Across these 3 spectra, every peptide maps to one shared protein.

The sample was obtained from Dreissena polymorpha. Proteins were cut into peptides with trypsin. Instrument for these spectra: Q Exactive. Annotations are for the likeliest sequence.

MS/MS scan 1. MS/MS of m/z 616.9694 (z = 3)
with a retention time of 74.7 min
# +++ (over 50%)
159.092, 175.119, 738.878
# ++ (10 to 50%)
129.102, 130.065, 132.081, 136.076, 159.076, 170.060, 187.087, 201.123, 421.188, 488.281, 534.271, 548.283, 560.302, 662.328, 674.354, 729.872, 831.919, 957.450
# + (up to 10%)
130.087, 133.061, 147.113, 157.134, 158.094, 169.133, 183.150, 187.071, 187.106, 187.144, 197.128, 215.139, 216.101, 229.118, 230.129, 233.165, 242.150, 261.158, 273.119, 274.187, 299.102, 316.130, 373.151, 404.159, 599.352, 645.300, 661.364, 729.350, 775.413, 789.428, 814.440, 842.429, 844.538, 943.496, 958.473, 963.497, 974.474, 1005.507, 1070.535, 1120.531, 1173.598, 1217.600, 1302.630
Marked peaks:
* 175.119 = y1
* 421.188 = y3
* 534.271 = y4
* 662.328 = y5
* 775.413 = y6
* 963.497 = y8
* 560.302 = y9^2
* 674.354 = y11^2
* 738.878 = y12^2
* 831.919 = y13^2
* 187.071 = b2
* 373.151 = b3
* 158.094 = y1-NH3
* 273.119 = y2-NH3
* 404.159 = y3-NH3
* 645.300 = y5-NH3
* 1217.600 = y10-NH3
* 729.872 = y12-H2O^2
* 159.076 = a2
* 187.144 = internal TL-CO
* 197.128 = internal TL-H2O
* 201.123 = internal ID-CO
* 215.139 = internal TL
* 229.118 = internal ID
* 242.150 = internal LQ
* 316.130 = internal WE
* 159.092 = imm(W)
What it could be:
#1 DAWEIDRSTLQLMDR (very high)

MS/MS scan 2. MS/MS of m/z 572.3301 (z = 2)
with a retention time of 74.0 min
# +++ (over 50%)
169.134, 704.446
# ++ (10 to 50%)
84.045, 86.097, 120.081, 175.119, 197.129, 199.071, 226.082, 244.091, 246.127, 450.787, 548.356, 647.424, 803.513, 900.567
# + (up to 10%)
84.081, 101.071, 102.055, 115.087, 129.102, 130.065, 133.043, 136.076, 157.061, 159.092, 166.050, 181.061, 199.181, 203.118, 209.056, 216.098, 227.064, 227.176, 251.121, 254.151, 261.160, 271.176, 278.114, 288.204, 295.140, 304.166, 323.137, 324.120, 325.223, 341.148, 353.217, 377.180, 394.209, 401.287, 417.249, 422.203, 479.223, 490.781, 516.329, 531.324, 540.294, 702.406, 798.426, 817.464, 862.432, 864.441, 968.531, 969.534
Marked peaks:
* 175.119 = y1
* 288.204 = y2
* 401.287 = y3
* 548.356 = y4
* 647.424 = y5
* 704.446 = y6
* 803.513 = y7
* 900.567 = y8
* 450.787 = y8^2
* 244.091 = b2
* 341.148 = b3
* 969.534 = b9
* 271.176 = y2-NH3
* 531.324 = y4-NH3
* 226.082 = b2-H2O
* 227.064 = b2-NH3
* 323.137 = b3-H2O
* 324.120 = b3-NH3
* 422.203 = b4-H2O
* 479.223 = b5-H2O
* 102.055 = a1
* 216.098 = a2
* 169.134 = internal PV-CO
* 197.129 = internal PV
* 199.181 = internal LI-CO
* 227.176 = internal LI
* 254.151 = internal PVG
* 261.160 = internal FL
* 304.166 = internal GVF
* 353.217 = internal PVGV
* 417.249 = internal GVFL
* 84.045 = imm(E-H2O)
* 86.097 = imm(L/I)
* 120.081 = imm(F)
What it could be:
#1 ENPVGVFLIR (very high)

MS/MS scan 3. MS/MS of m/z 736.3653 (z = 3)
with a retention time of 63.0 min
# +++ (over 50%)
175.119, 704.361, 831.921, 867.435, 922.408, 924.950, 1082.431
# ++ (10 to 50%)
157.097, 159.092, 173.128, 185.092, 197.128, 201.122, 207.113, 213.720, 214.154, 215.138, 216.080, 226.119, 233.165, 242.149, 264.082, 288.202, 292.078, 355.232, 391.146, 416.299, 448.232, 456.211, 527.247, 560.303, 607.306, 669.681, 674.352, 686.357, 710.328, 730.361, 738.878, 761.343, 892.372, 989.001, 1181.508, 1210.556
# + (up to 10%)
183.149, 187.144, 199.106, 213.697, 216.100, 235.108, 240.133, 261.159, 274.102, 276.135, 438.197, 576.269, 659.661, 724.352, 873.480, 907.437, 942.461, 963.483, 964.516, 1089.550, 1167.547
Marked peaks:
* 175.119 = y1
* 963.483 = y8
* 560.303 = y9^2
* 674.352 = y11^2
* 738.878 = y12^2
* 831.921 = y13^2
* 867.435 = y14^2
* 924.950 = y15^2
* 989.001 = y16^2
* 456.211 = b4-H2O
* 527.247 = b5-H2O
* 730.361 = precursor-H2O^3
* 355.232 = internal LQL
* 159.092 = imm(W)
What it could be:
#1 ETKDAWEIDRSTLQLMDR (very high)

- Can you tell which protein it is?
  Tyrosine-protein kinase (DPMN_083913, A0A9D3Y9P6).

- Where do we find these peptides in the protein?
  ENPVGVFLIR (144-153), ETKDAWEIDRSTLQLMDR (238-255), DAWEIDRSTLQLMDR (241-255).

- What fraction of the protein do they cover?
  They account for 28 of the protein's 486 residues (6%).